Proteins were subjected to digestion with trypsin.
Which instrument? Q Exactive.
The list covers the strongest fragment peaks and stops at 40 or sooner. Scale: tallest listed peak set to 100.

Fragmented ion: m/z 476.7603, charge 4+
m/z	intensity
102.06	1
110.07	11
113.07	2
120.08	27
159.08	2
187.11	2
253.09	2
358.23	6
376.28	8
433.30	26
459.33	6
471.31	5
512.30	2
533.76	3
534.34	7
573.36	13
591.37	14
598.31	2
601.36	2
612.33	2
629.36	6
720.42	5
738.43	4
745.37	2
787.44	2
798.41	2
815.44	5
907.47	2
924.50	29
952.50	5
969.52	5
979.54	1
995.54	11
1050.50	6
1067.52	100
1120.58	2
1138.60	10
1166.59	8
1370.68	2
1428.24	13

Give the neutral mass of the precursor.
A neutral mass of 1903.012 Da follows from (m/z − 1.00728) × 4.

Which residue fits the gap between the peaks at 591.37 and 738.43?
The separation is 147.06, consistent with phenylalanine (F) at residue mass 147.07.

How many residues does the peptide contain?
12 amino acid residues.

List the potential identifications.
(tmt)-RNEWHDVFGTGK(tmt)
Confidence in the match: near certain

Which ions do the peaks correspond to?
1067.52 = b6+, 924.50 = a5+, 120.08 = imm F, 433.30 = y2+, 591.37 = y4+, 573.36 = y4-H2O+, 110.07 = imm H, 1138.60 = a7+, 376.28 = y1+, 1166.59 = b7+, 534.34 = y3+, 629.36 = b3+, 1050.50 = b6-NH3+, 952.50 = b5+, 815.44 = b4+, 720.42 = y5-H2O+, 738.43 = y5+, 601.36 = a3+, 253.09 = int. HD, 798.41 = b4-NH3+, 787.44 = a4+, 612.33 = b3-NH3+, 1370.68 = b9+, 159.08 = int. GT, 102.06 = imm E

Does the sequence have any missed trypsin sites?
Missed cleavages: 1; C-terminal to R1.

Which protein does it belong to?
S-ribosylhomocysteine lyase (luxS, P65329), residues 145 to 156.

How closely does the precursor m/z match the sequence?
The error is +0.8 ppm relative to the theoretical m/z of 476.7599.